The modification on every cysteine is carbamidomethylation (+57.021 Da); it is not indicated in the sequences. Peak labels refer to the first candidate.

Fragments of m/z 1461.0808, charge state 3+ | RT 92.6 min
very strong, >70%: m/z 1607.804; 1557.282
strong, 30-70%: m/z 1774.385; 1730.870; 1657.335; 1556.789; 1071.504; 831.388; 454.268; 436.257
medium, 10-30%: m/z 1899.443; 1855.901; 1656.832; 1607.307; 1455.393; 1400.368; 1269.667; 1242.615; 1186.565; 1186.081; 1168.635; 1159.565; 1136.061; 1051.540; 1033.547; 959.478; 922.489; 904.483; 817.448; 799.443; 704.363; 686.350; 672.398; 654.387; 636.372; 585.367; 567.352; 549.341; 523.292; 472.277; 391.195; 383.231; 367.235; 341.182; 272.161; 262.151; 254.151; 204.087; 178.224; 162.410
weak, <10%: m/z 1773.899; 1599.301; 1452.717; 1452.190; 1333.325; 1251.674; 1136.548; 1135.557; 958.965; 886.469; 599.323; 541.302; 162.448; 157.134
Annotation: 262.151 (y2 +SR); 391.195 (y3 +E); 831.388 (y7); 959.478 (y8 +K); 1159.565 (y10 +AE); 1071.504 (y19++); 1135.557 (y20++ +K); 1186.081 (y21++ +T); 1242.615 (y22++ +I); 1556.789 (y28++); 1607.307 (y29++ +T); 1656.832 (y30++ +V); 1773.899 (y32++ +SF); 272.161 (b3 +ALS); 472.277 (b5 +LS); 585.367 (b6 +L); 672.398 (b7 +S); 922.489 (b9 +YS); 1168.635 (b11 +FV); 1269.667 (b12 +T); 254.151 (b3-H2O); 367.235 (b4-H2O); 454.268 (b5-H2O); 567.352 (b6-H2O); 654.387 (b7-H2O); 817.448 (b8-H2O); 904.483 (b9-H2O); 1051.540 (b10-H2O); 1251.674 (b12-H2O); 157.134 (a2); 1455.393 (prec-NH3+++); 1136.061 (y20++ iso1); 1557.282 (y28++ iso1); 1607.804 (y29++ iso1); 1657.335 (y30++ iso1)
Sequence: ALSLSLSYSFVTPLTSMVITKPEGQEQSQVAEKPVEDESR (confidence 0.90)
Mods: none
Chemical formula: C191H310N48O67S
Calculated mass: 4380.2047 Da
Precursor error: +3.6 ppm
Share of listed intensity explained: 64%
Cleavages seen: 18 of 39
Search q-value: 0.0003
Protein match: Inter-alpha-trypsin inhibitor heavy chain H4 (ITIH4, Q3T052)
Location: 576-615
Taxon: Bos taurus
Measured neutral mass: 4380.221 Da

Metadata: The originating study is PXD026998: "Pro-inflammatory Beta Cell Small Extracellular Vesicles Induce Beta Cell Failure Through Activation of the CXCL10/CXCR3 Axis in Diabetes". The sample comes from Mus musculus. Sample details: strain: MIN6; material: small extracellular vesicles from beta cells. Digestion enzyme: trypsin. MS2 spectra: HCD, acquired on Orbitrap Fusion Lumos.